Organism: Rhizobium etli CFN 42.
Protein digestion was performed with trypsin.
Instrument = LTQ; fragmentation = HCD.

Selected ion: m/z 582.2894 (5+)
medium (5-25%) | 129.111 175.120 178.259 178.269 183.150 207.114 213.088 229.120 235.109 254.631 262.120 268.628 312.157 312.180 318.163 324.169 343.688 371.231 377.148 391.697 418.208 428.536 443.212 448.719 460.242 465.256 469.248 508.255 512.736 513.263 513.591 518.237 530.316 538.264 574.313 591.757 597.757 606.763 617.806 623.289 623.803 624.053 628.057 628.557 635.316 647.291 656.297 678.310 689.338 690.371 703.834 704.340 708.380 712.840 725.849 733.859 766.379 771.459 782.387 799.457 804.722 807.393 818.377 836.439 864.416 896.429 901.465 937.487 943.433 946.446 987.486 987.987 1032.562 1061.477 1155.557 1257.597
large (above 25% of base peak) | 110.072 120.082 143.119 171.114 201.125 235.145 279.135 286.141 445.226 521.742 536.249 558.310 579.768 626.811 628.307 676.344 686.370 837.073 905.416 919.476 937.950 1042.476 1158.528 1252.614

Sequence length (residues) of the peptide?
25 residues long.

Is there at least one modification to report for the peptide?
Nope.

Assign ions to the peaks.
175.12 (y1 +R), 312.18 (y2 +H), 574.31 (y4 +YV), 689.34 (y5 +D), 818.38 (y6 +E), 905.42 (y7 +S), 1042.48 (y8 +H), 521.74 (y8++), 1155.56 (y9 +I), 1252.61 (y10 +P), 626.81 (y10++), 418.21 (y10+++), 676.34 (y11++ +V), 733.86 (y12++ +D), 807.39 (y13++ +F), 864.42 (y14++ +N), 937.95 (y15++ +F), 987.49 (y16++ +V), 704.34 (y17+++ +H), 766.38 (y19+++ +VS), 804.72 (y20+++ +D), 837.07 (y21+++ +P), 171.11 (b2 +GL), 286.14 (b3 +D), 512.74 (y8-H2O++), 617.81 (y10-H2O++), 143.12 (a2), 201.13 (int LD-CO), 213.09 (int PD), 229.12 (int LD), 262.12 (int FN), 312.16 (int PDV), 324.17 (int VSH), 377.15 (int NFD), 508.26 (int VFNF), 536.25 (int PDVSH), 635.32 (int PDVSHV), 110.07 (imm H), 120.08 (imm F), 987.99 (y16++ isotope)

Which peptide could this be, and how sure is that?
- GLDIPDVSHVFNFDVPIHSEDYVHR (prob. 0.99)